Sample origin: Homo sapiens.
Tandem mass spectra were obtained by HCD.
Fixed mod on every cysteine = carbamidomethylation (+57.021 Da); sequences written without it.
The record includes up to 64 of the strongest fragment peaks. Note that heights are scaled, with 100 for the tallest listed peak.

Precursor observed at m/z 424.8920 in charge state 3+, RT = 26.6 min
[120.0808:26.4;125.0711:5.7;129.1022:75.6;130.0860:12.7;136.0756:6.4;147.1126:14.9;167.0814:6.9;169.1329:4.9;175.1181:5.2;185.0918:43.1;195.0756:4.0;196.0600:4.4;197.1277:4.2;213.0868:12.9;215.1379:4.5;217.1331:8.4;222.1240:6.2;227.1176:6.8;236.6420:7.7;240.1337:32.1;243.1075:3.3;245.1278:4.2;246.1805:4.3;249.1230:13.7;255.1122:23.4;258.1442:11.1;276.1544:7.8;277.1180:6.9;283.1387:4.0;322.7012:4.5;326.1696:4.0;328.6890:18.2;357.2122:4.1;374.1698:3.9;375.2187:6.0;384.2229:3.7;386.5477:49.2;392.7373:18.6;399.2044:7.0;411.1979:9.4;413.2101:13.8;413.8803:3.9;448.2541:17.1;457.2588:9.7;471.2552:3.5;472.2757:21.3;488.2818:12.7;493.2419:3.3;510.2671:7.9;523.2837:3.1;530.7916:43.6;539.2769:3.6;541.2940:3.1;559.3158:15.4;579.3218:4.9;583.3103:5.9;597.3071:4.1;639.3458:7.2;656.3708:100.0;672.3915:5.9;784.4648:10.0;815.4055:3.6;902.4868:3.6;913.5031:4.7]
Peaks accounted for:
  147.1126 y1 +K
  246.1805 y2 +V
  488.2818 y4 +NQ
  559.3158 y5 +A
  656.3708 y6 +P
  328.6890 y6^2
  784.4648 y7 +K
  392.7373 y7^2
  913.5031 y8 +E
  457.2588 y8^2
  530.7916 y9^2 +F
  579.3218 y10^2 +P
  386.5477 y10^3
  213.0868 b2 +DP
  129.1022 y1-H2O
  130.0860 y1-NH3
  357.2122 y3-NH3
  471.2552 y4-NH3
  639.3458 y6-NH3
  384.2229 y7-NH3^2
  448.2541 y8-H2O^2
  195.0756 b2-H2O
  185.0918 a2
  217.1331 internal-PF-CO
  240.1337 internal-EK-H2O
  243.1075 internal-NQ
  245.1278 internal-PF
  249.1230 internal-FE-CO
  258.1442 internal-EK
  277.1180 internal-FE
  283.1387 internal-PAN
  374.1698 internal-PFE
  411.1979 internal-PANQ
  413.2101 internal-ANQV
  510.2671 internal-PANQV
  120.0808 immonium F
First choice: DPFEKPANQVK
Posterior probability: 0.99
Alternative assignments: none
Molecular formula: C57H89N15O18; Error: +2.5 ppm; Matched intensity: 78%; Cleavages seen: 9 of 10; Measured neutral mass: 1271.654 Da; Residues whose order the peaks leave open: N8-Q9